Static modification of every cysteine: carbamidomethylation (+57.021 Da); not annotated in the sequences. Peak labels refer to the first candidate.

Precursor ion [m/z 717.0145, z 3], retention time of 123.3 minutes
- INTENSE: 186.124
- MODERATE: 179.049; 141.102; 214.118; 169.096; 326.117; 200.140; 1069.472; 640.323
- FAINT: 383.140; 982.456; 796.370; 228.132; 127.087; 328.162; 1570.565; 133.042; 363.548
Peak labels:
133.042 → immonium C(cam)
179.049 → y(1)
186.124 → a(2)
214.118 → b(2)
326.117 → y(2)
328.162 → b(3)
383.140 → y(3)
796.370 → y(7)
982.456 → y(8)
1069.472 → y(9)
Peptide call: NVNIQNFHISWKDGLGFC (0.90)
PTMs: only the fixed ones | Theoretical neutral mass: 2148.0211 Da | Mass error: +0.3 ppm | From protein: Alpha-actinin-1 (ACTN1, P12814) | Specificity: one end was not made by the enzyme

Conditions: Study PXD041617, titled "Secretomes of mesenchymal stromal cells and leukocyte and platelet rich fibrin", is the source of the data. Sample origin: Homo sapiens. Experimental condition: material: L-PRF conditioned medium; extract: conditioned medium, 3 kDa ultrafiltration. For digestion, trypsin was used. Note that the data were acquired on LTQ Orbitrap Elite with HCD fragmentation.